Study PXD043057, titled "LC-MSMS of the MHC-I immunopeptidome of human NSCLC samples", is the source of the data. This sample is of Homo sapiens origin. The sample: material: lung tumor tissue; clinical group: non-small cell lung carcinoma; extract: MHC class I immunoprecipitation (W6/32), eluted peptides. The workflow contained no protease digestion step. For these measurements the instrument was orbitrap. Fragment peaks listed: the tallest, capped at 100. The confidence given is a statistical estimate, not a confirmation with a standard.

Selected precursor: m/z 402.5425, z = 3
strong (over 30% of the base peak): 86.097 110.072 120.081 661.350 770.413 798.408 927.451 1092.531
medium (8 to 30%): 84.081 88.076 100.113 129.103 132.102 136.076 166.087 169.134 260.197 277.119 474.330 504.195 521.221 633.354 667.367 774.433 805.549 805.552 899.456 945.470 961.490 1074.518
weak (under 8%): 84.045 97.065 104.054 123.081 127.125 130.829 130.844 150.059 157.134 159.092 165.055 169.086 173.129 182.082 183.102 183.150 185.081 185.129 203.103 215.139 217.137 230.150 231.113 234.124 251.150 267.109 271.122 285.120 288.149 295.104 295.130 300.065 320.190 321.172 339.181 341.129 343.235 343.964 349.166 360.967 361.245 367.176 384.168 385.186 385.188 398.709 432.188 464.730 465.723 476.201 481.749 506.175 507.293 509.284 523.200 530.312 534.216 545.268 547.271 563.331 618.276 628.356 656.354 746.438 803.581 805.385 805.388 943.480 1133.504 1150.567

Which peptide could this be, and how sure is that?
LMRPYLHEF - firm

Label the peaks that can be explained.
86.10 = immonium L/I | 1092.53 = y8 | 110.07 = immonium H | 661.35 = b5 | 120.08 = immonium F | 277.12 = y2-H2O | 961.49 = y7 | 633.35 = a5 | 1074.52 = y8-H2O | 774.43 = b6 | 166.09 = y1 | 136.08 = immonium Y | 432.19 = y3 | 104.05 = immonium M | 217.14 = a2 | 84.05 = immonium E-H2O | 746.44 = a6 | 805.39 = y6 | 530.31 = int. RPYL | 943.48 = y7-H2O | 295.13 = y2 | 545.27 = y4

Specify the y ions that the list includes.
y1, y2, y3, y4, y6, y7 and y8.